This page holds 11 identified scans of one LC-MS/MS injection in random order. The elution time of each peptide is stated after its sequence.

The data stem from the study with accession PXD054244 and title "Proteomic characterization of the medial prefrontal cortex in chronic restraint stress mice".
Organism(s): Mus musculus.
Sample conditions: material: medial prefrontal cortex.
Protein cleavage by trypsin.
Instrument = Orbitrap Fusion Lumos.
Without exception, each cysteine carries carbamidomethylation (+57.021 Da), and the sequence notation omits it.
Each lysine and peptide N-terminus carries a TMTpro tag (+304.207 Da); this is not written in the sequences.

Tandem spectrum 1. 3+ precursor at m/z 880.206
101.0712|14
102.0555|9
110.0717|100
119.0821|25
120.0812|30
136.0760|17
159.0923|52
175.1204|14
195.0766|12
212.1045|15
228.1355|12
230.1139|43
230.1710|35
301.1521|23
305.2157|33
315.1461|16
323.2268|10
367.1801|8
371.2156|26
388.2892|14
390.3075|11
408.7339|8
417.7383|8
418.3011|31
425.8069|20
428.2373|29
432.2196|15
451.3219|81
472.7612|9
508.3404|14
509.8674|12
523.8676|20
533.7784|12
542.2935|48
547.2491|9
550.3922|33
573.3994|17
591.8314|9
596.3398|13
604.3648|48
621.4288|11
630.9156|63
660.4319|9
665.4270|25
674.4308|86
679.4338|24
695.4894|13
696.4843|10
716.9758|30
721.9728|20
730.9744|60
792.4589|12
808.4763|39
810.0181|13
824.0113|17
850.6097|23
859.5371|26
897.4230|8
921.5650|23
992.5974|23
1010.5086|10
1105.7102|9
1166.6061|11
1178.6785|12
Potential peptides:
1. IKPVVDSLWALEEVK (99%)
Interpreted peaks: b7(2+) 674.4308; y1 451.3219; b6(2+) 630.9156; b8(2+) 730.9744; immonium W 159.0923; y4 808.4763; y2 550.3922; whole tag 305.2157; b1 418.3011; b10(2+) 859.5371; b7-18(2+) 665.4270; y3 679.4338; y5 921.5650; y6 992.5974; b2 850.6097; b4(2+) 523.8676; b2(2+) 425.8069; b8-18(2+) 721.9728; b9(2+) 824.0113; b5(2+) 573.3994; y7 1178.6785; a1 390.3075; immonium E 102.0555
Retention time: 57.3 min

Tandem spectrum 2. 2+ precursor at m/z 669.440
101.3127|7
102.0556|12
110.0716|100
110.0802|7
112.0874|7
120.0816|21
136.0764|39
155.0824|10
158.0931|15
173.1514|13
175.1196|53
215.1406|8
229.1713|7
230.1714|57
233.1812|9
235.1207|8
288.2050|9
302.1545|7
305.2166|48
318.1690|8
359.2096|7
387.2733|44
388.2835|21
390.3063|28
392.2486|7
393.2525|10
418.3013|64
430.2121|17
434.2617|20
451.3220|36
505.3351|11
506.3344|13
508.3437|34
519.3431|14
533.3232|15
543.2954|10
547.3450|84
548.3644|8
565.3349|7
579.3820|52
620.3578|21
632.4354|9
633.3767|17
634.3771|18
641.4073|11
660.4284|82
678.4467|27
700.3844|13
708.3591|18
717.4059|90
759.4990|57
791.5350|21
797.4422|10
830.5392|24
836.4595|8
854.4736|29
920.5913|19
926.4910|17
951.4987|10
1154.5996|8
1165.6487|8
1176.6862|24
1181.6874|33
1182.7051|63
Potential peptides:
1. LELVAGK (99%)
Interpreted peaks: b2 547.3450; b3 660.4284; b1 418.3013; b4 759.4990; y3 579.3820; whole tag 305.2166; y1 451.3220; y2 508.3437; a1 390.3063; y4 678.4467; b5 830.5392; y5 791.5350; immonium E 102.0556; a3 632.4354
Apparently also in the isolation window: EVTYELDHPGFQIR (3+), giving y1 175.1196; y2 288.2050; y5 620.3578; b3 634.3771; y6 717.4059; b4 797.4422; y7 854.4736; b5 926.4910; b7 1154.5996
Retention time: 40.1 min

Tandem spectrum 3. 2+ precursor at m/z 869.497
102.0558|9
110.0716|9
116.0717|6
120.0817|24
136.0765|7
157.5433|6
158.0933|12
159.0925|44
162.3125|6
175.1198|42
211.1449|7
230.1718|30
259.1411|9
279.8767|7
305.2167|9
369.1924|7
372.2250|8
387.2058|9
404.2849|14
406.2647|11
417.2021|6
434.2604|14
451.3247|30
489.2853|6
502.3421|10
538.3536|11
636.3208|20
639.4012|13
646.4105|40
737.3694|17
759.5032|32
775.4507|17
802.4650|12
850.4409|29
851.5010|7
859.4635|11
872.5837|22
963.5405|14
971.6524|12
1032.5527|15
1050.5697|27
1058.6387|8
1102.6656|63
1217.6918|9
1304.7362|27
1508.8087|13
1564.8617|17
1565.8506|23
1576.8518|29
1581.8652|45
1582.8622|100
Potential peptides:
1. ESDTLLSWILTR (99%)
Interpreted peaks: y9 1102.6656; immonium W 159.0925; y1 175.1198; b7 1050.5697; y11 1304.7362; b3 636.3208; b4 737.3694; y6 775.4507; b7-18 1032.5527; b1 434.2604; b6 963.5405; y1-17 158.0933; a1 406.2647; y4 502.3421; y10 1217.6918; whole tag 305.2167; y2-17 259.1411; immonium E 102.0558; int LSW 387.2058; y3-17 372.2250; int LSW-18 369.1924; int SDTL 417.2021
Retention time: 59.6 min

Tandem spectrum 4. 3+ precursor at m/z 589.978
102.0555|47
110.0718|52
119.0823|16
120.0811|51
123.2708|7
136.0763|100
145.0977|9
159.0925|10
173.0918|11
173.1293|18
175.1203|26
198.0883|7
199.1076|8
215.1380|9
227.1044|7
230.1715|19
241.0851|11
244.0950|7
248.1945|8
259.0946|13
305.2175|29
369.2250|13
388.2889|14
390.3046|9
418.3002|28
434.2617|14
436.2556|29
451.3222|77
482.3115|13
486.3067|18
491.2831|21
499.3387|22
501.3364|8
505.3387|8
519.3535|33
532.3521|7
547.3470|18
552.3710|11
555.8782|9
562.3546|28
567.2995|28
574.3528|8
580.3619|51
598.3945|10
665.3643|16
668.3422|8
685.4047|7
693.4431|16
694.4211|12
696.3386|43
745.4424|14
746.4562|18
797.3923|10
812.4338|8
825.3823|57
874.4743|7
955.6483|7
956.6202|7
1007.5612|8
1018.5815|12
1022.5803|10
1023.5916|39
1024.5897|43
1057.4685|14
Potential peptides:
1. MMEEYSLEK (99%)
Interpreted peaks: immonium Y 136.0763; y1 451.3222; b4 825.3823; y2 580.3619; immonium E 102.0555; b3 696.3386; whole tag 305.2175; b1 436.2556; y2-18 562.3546; b2 567.2995; y3 693.4431; b6-18 1057.4685; a4 797.3923; a3 668.3422
Retention time: 41.1 min

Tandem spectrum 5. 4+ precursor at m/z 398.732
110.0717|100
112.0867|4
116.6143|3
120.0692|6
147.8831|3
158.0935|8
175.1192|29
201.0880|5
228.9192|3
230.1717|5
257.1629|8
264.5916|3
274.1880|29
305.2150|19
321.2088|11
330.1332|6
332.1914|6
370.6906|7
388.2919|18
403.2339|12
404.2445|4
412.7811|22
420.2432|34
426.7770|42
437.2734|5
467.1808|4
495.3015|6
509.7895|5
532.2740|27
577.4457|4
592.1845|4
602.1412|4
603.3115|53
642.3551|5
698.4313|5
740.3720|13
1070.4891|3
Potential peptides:
1. DKHAEEVR (99%)
Interpreted peaks: immonium H 110.0717; y5 603.3115; b2(2+) 426.7770; b1 420.2432; y2 274.1880; y1 175.1192; y4 532.2740; whole tag 305.2150; y6 740.3720; y3 403.2339; y2-17 257.1629; y1-17 158.0935; y6(2+) 370.6906; int AEE 330.1332; b3(2+) 495.3015; int AE 201.0880; immonium R-17 112.0867
Retention time: 18.8 min

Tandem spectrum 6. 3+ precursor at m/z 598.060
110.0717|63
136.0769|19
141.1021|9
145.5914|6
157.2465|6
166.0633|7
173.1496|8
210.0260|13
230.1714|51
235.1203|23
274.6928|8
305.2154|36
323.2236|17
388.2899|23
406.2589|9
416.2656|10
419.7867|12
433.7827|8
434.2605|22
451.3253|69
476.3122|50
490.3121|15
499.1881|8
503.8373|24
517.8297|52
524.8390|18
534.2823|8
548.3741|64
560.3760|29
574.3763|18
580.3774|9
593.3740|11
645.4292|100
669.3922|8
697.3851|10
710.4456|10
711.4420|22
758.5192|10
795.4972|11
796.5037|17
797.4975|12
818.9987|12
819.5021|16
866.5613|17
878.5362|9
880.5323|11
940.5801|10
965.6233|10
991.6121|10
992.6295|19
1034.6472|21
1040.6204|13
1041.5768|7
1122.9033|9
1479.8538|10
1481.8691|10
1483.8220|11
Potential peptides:
1. EKPAIPPK (99%)
Interpreted peaks: y3 645.4292; y1 451.3253; y2 548.3741; b4(2+) 517.8297; whole tag 305.2154; b1 434.2605; b4 1034.6472; b5(2+) 574.3763; y3(2+) 323.2236; b2 866.5613; y4 758.5192; a1 406.2589; y2(2+) 274.6928; b2(2+) 433.7827
Retention time: 27.1 min

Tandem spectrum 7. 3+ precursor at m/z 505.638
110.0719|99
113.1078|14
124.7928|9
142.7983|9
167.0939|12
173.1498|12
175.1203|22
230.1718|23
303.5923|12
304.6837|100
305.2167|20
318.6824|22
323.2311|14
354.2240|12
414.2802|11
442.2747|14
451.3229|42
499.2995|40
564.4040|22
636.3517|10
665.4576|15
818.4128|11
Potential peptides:
1. HGHVDTLK (99%)
Interpreted peaks: immonium H 110.0719; y1 451.3229; b2 499.2995; y2 564.4040; b3(2+) 318.6824; whole tag 305.2167; y3 665.4576; b1 442.2747; a1 414.2802; b3 636.3517
Retention time: 20.3 min

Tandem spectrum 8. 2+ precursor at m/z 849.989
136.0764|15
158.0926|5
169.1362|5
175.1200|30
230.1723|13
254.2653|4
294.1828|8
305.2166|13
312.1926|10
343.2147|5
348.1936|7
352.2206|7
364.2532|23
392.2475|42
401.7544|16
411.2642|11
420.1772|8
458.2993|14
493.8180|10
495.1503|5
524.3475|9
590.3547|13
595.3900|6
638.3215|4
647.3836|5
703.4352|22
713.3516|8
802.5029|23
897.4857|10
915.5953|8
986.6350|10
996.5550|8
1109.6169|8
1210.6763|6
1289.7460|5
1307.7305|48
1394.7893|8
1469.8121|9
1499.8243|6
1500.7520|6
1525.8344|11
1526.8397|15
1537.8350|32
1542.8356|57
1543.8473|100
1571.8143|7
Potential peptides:
1. SPTLVIAYLMMR (99%)
Interpreted peaks: y11 1307.7305; b1 392.2475; y1 175.1200; a1 364.2532; b5 802.5029; b4 703.4352; immonium Y 136.0764; b3 590.3547; whole tag 305.2166; int PTLV 411.2642; int PTL 312.1926; y7 897.4857; b7 986.6350; int PTLVI 524.3475; y3-17 420.1772; int PTL-18 294.1828; y9 1109.6169; y5 713.3516; y8 996.5550; b6 915.5953; int IAY 348.1936; y10 1210.6763; y1-17 158.0926
Retention time: 59.5 min

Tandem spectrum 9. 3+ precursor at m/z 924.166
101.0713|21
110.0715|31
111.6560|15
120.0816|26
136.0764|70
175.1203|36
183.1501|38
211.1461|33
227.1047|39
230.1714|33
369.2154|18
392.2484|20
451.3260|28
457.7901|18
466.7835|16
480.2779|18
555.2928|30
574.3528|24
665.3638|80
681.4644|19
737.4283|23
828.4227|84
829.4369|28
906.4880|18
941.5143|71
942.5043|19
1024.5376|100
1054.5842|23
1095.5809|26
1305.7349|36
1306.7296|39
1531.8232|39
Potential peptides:
1. SICYLLGQPEPLAPGTTLPAPDR (99%)
Interpreted peaks: y10 1024.5376; b4 828.4227; b3 665.3638; b5 941.5143; immonium Y 136.0764; y15 1531.8232; y13 13C 1306.7296; int PE 227.1047; int PL-28 183.1501; y1 175.1203; y13 1305.7349; int PL 211.1461; y5 555.2928; y11 1095.5809; b6 1054.5842; immonium Q 101.0713; b1 392.2484; y18-18(2+) 906.4880
Retention time: 51.9 min

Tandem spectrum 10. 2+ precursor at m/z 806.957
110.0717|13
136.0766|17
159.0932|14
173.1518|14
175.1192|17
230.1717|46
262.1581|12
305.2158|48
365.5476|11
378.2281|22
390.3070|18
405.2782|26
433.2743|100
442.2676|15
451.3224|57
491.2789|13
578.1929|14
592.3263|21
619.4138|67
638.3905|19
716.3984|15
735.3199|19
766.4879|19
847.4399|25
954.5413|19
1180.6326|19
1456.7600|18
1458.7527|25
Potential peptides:
1. QPEGMFPAK (99%)
Interpreted peaks: b1 433.2743; y3 619.4138; y1 451.3224; whole tag 305.2158; a1 405.2782; b5 847.4399; y4 766.4879; y8 1180.6326; y6 954.5413; b4 716.3984
Retention time: 35.5 min

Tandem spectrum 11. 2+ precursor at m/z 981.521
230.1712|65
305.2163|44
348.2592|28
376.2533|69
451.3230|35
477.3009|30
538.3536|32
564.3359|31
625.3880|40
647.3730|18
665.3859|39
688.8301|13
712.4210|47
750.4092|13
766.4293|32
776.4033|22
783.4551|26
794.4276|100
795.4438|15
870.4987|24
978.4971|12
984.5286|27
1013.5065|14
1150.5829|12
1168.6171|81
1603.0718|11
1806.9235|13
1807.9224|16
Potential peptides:
1. ATSTEPSNSASSSK (99%)
Interpreted peaks: b5 794.4276; y9 1168.6171; b1 376.2533; y4 712.4210; whole tag 305.2163; y3 625.3880; b4 665.3859; y1 451.3230; y5-17 766.4293; y2 538.3536; b3 564.3359; b2 477.3009; a1 348.2592; y7 984.5286; y5 783.4551; y6 870.4987; b5-18 776.4033; b4-18 647.3730; b7 978.4971
Retention time: 20.9 min